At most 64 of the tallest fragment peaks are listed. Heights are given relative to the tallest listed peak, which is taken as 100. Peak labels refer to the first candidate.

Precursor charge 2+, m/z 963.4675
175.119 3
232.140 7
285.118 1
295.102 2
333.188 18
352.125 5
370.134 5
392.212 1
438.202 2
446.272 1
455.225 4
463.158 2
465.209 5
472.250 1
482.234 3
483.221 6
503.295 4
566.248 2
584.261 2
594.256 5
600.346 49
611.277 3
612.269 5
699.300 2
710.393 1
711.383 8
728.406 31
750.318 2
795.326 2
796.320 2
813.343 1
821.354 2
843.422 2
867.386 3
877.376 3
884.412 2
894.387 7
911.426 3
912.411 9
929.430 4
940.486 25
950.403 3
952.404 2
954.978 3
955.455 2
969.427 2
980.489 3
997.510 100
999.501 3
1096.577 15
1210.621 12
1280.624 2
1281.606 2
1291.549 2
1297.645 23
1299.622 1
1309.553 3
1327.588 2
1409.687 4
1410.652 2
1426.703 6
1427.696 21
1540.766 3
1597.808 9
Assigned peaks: 175.119 [y1], 232.140 [y2], 333.188 [y3], 446.272 [y4], 503.295 [y5], 600.346 [y6], 728.406 [y7], 843.422 [y8], 940.486 [y9], 997.510 [y10], 1096.577 [y11], 1210.621 [y12], 1297.645 [y13], 1426.703 [y14], 929.430 [b10], 710.393 [y7-H2O], 711.383 [y7-NH3], 980.489 [y10-NH3], 1280.624 [y13-NH3], 370.134 [b5-NH3], 482.234 [b6-H2O], 483.221 [b6-NH3], 611.277 [b7-H2O], 612.269 [b7-NH3], 699.300 [b8-NH3], 813.343 [b9-NH3], 911.426 [b10-H2O], 912.411 [b10-NH3], 969.427 [b11-NH3], 1309.553 [b14-NH3], 438.202 [int. PDQP]
Putative peptide: GNGTGLESNVGPDQPGITGR 99%
Mods: none
Intensity explained: 76%
Source protein: Phosphatidic acid phosphatase type 2/haloperoxidase domain-containing protein (SMACR_04260, A0A8S8ZR53)
Neutral mass: 1924.920 Da
Stretches of unproven order: G1-L6

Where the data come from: Species: Sordaria macrospora. Sample details: strain: R19027 (wild type); genotype: wild type; genome: PRJNA391581; material: mycelium; time: 7 days; medium: BMM liquid medium; method: trypsin digestion, pH 8. Digestion: trypsin.